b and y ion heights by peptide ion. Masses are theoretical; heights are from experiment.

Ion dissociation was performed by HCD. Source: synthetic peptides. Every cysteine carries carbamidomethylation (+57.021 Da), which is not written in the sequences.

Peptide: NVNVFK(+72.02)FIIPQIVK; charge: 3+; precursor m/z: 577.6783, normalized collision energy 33
• peak 147.113 / 5 y1
• peak 214.119 / 28 b2
• peak 246.181 / 4 y2
• peak 292.692 / 8 y5^2+
• peak 328.162 / 14 b3
• peak 349.234 / 3 y6^2+
• peak 359.265 / 9 y3
• peak 387.711 / 5 b6^2+
• peak 427.230 / 19 b4
• peak 487.324 / 2 y4
• peak 574.298 / 11 b5
• peak 584.377 / 100 y5
• peak 697.461 / 29 y6
• peak 774.414 / 13 b6
• peak 810.545 / 16 y7
• peak 921.483 / 10 b7
• peak 957.613 / 20 y8
• peak 1304.798 / 2 y10

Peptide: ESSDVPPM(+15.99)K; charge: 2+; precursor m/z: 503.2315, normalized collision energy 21
• peak 147.113 / 3 y1
• peak 217.082 / 4 b2
• peak 391.201 / 5 y3
• peak 395.194 / 2 y7^2+
• peak 419.141 / 3 b4
• peak 488.254 / 100 y4
• peak 518.209 / 7 b5
• peak 587.322 / 7 y5
• peak 702.349 / 4 y6
• peak 789.381 / 8 y7

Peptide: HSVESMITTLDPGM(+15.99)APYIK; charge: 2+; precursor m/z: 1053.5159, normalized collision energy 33
• peak 147.113 / 46 y1
• peak 225.098 / 100 b2
• peak 260.197 / 20 y2
• peak 324.167 / 27 b3
• peak 453.209 / 25 b4
• peak 520.313 / 62 y4
• peak 540.241 / 16 b5
• peak 591.350 / 19 y5
• peak 671.282 / 25 b6
• peak 784.366 / 37 b7
• peak 892.460 / 38 y8

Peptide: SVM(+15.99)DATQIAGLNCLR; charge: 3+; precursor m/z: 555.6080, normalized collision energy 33
• peak 175.119 / 100 y1
• peak 187.108 / 30 b2
• peak 288.203 / 25 y2
• peak 334.143 / 15 b3
• peak 366.695 / 14 y6^2+
• peak 449.170 / 31 b4
• peak 520.207 / 55 b5
• peak 621.255 / 38 b6
• peak 732.382 / 56 y6
• peak 749.313 / 56 b7
• peak 803.419 / 7 y7
• peak 862.398 / 20 b8

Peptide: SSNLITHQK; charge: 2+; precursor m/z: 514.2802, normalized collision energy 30
• peak 147.113 / 56 y1
• peak 175.071 / 17 b2
• peak 275.171 / 15 y2
• peak 289.114 / 41 b3
• peak 370.227 / 5 y6^2+
• peak 402.198 / 35 b4
• peak 412.230 / 22 y3
• peak 427.248 / 28 y7^2+
• peak 441.227 / 5 b8^2+
• peak 470.764 / 7 y8^2+
• peak 513.278 / 87 y4
• peak 616.330 / 9 b6
• peak 626.362 / 100 y5
• peak 739.446 / 44 y6
• peak 853.489 / 38 y7
• peak 881.448 / 7 b8

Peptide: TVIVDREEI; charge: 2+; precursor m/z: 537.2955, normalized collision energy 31
• peak 132.102 / 8 y1
• peak 201.123 / 47 b2
• peak 314.207 / 8 b3
• peak 437.237 / 4 y7^2+
• peak 546.288 / 4 y4
• peak 661.315 / 17 y5
• peak 760.384 / 44 y6
• peak 813.446 / 3 b7
• peak 873.468 / 100 y7
• peak 942.489 / 4 b8

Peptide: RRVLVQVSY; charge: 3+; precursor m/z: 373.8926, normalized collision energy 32
• peak 157.108 / 2 b2^2+
• peak 182.081 / 32 y1
• peak 206.643 / 2 b3^2+
• peak 263.185 / 6 b4^2+
• peak 269.113 / 11 y2
• peak 312.719 / 16 b5^2+
• peak 376.748 / 100 b6^2+
• peak 412.278 / 32 b3
• peak 426.282 / 10 b7^2+
• peak 469.798 / 5 b8^2+
• peak 525.362 / 2 b4
• peak 624.430 / 9 b5
• peak 752.489 / 10 b6

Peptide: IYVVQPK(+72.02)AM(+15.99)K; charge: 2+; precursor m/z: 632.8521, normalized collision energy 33
• peak 147.113 / 27 y1
• peak 277.155 / 100 b2
• peak 294.148 / 5 y2
• peak 365.185 / 11 y3
• peak 376.223 / 30 b3
• peak 576.310 / 9 y9^2+
• peak 662.354 / 80 y5
• peak 790.413 / 15 y6
• peak 889.481 / 23 y7
• peak 988.550 / 27 y8
• peak 1151.613 / 33 y9

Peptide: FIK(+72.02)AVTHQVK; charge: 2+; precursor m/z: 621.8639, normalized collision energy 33
• peak 147.113 / 32 y1
• peak 246.181 / 9 y2
• peak 261.160 / 17 b2
• peak 374.240 / 11 y3
• peak 461.276 / 31 b3
• peak 491.788 / 53 y8^2+
• peak 499.277 / 4 b8^2+
• peak 511.299 / 21 y4
• peak 532.313 / 6 b4
• peak 548.330 / 16 y9^2+
• peak 612.346 / 38 y5
• peak 711.415 / 35 y6
• peak 782.452 / 85 y7
• peak 869.488 / 2 b7
• peak 982.568 / 100 y8
• peak 997.547 / 6 b8
• peak 1095.652 / 4 y9
• peak 1096.615 / 4 b9

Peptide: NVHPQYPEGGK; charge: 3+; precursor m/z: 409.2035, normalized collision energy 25
• peak 147.113 / 6 y1
• peak 204.134 / 2 y2
• peak 214.119 / 2 b2
• peak 244.129 / 52 y5^2+
• peak 261.156 / 24 y3
• peak 288.648 / 5 b5^2+
• peak 325.661 / 3 y6^2+
• peak 351.178 / 12 b3
• peak 390.198 / 17 y4
• peak 438.217 / 14 y8^2+
• peak 487.251 / 100 y5
• peak 506.746 / 15 y9^2+
• peak 511.738 / 5 b9^2+
• peak 556.280 / 5 y10^2+
• peak 576.289 / 33 b5
• peak 650.314 / 9 y6
• peak 739.352 / 8 b6
• peak 778.373 / 2 y7
• peak 875.426 / 13 y8

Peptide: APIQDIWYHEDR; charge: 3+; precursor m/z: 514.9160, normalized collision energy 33
• peak 169.097 / 42 b2
• peak 175.119 / 39 y1
• peak 278.627 / 29 y4^2+
• peak 282.181 / 5 b3
• peak 290.146 / 26 y2
• peak 360.159 / 14 y5^2+
• peak 410.240 / 4 b4
• peak 419.188 / 39 y3
• peak 453.199 / 25 y6^2+
• peak 509.741 / 18 y7^2+
• peak 525.267 / 7 b5
• peak 556.247 / 99 y4
• peak 567.254 / 19 y8^2+
• peak 631.283 / 31 y9^2+
• peak 638.351 / 5 b6
• peak 687.826 / 22 y10^2+
• peak 719.311 / 100 y5
• peak 736.352 / 4 y11^2+
• peak 824.430 / 2 b7
• peak 905.390 / 92 y6
• peak 987.493 / 1 b8
• peak 1018.474 / 27 y7
• peak 1133.501 / 45 y8
• peak 1261.560 / 13 y9
• peak 1374.644 / 1 y10

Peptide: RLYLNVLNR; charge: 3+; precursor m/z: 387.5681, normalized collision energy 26
• peak 175.119 / 11 y1
• peak 201.627 / 3 y3^2+
• peak 251.161 / 3 y4^2+
• peak 270.192 / 10 b2
• peak 273.674 / 2 b4^2+
• peak 289.162 / 71 y2
• peak 330.695 / 2 b5^2+
• peak 402.246 / 100 y3
• peak 433.256 / 83 b3
• peak 501.314 / 35 y4
• peak 546.340 / 52 b4
• peak 615.357 / 21 y5
• peak 660.383 / 81 b5
• peak 759.451 / 10 b6

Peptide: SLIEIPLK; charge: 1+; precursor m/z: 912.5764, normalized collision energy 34
• peak 147.113 / 13 y1
• peak 201.123 / 17 b2
• peak 260.197 / 6 y2
• peak 314.207 / 29 b3
• peak 357.250 / 100 y3
• peak 443.250 / 65 b4
• peak 470.334 / 17 y4
• peak 556.334 / 6 b5
• peak 599.376 / 5 y5
• peak 653.387 / 3 b6
• peak 712.460 / 2 y6